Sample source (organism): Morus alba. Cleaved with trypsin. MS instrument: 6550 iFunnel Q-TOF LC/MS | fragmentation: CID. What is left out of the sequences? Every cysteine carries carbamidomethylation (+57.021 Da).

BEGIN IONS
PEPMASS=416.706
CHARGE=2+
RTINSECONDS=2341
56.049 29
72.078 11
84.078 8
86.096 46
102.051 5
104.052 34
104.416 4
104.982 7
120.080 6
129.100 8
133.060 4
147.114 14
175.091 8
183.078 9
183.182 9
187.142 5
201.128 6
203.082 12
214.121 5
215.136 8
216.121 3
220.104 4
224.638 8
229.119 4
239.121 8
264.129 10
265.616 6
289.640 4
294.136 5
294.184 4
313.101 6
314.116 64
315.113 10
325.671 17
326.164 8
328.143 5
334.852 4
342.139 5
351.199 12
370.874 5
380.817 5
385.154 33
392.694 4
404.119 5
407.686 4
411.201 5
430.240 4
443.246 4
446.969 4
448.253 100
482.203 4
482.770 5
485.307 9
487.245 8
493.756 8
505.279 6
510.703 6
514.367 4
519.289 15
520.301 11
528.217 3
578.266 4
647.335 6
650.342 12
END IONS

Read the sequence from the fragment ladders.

The 2+ precursor at m/z 416.706 corresponds to a neutral mass of 831.397 Da.

y ladder as read from the C-terminus, with water plus a proton (19.018) as the base:
y1 147.114: +128.096 = K
y2 294.184: +147.070 = F
y3 351.199: +57.015 = G
y4 448.253: +97.054 = P
y5 519.289: +71.036 = A
y6 650.342: +131.053 = M
Whole peptide (MH+) minus the last y ion: 182.06 = a gap (residues unknown)

With a proton (1.007) as the starting point, the b ladder from the N-terminus reads:
b ion 183.078: +182.071 = a gap (residues unknown)
b ion 314.116: +131.038 = M
b ion 385.154: +71.038 = A
b ion 482.203: +97.049 = P
From the end of the b ladder to the whole peptide (MH+, less water): 332.19 = a gap (residues unknown)

Sequence with mass gaps: <gap 182.071>MAPGFK.

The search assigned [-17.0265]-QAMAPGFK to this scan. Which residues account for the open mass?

- [-17.0265]-QA: calculated 182.069, observed 182.071
Its calculated mass is 831.395 Da, and the precursor gives 831.397.

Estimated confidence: 99%
Peaks accounted for:
- 147.114: y1+
- 294.184: y2+
- 351.199: y3+
- 448.253: y4+
- 519.289: y5+
- 650.342: y6+
- 325.671: y6++
- 183.078: b2+
- 314.116: b3+
- 385.154: b4+
- 482.203: b5+
- 216.121: y4-NH3++
- 104.052: imm. M
- 120.080: imm. F